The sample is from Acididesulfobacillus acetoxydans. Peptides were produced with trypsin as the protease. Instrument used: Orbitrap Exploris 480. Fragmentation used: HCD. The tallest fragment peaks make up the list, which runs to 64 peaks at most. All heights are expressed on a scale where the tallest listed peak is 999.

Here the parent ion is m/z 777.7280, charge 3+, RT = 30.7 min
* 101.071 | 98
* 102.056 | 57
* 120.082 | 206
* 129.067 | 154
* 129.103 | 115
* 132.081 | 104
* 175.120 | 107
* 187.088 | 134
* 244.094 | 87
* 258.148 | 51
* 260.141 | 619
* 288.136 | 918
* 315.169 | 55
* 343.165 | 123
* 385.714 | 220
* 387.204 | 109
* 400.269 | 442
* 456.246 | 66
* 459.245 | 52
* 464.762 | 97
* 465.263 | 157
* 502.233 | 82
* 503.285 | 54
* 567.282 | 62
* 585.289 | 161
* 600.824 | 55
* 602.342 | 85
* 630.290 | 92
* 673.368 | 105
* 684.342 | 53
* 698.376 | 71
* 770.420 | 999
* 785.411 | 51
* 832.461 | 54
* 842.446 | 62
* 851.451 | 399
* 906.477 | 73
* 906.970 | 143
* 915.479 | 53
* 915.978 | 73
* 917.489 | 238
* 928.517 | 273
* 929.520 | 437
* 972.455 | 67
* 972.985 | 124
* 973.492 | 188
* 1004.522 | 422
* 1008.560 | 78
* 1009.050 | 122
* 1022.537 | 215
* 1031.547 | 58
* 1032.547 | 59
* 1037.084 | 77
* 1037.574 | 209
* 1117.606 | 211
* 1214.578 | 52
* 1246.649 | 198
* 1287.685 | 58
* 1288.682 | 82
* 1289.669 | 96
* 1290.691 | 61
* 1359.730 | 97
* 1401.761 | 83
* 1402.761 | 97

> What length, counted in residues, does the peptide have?
21 amino acid residues.

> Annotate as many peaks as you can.
y1 175.12, y3 400.27, y4^2+ 258.15, y6 673.37, y7 770.42, y7^2+ 385.71, y8 917.49, y8^2+ 459.25, y9 1004.52, y10 1117.61, y11 1246.65, y12 1359.73, y16^2+ 851.45, y17^2+ 915.48, y18^2+ 972.99, y19^2+ 1022.54, b2 288.14, b3 387.20, b4 502.23, b5 630.29, b9 972.46, b11 1214.58, y16-H2O^2+ 842.45, y17-H2O^2+ 906.48, y17-NH3^2+ 906.97, a2 260.14, DQ internal 244.09, VDQ internal 343.17, PSSAL internal 456.25, PSSALE internal 585.29, Q immonium 101.07, E immonium 102.06, F immonium 120.08, y17^2+ M+1 915.98, y18^2+ M+1 973.49

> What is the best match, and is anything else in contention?
TWVDQPSSALELSFPASDPKR (99%)
Likely also present: SGIGPVTRFDVSALPTQVAGEVK/3 at m/z 776.76, with b4 315.17, y5 503.29, y9 928.52, b13 1287.69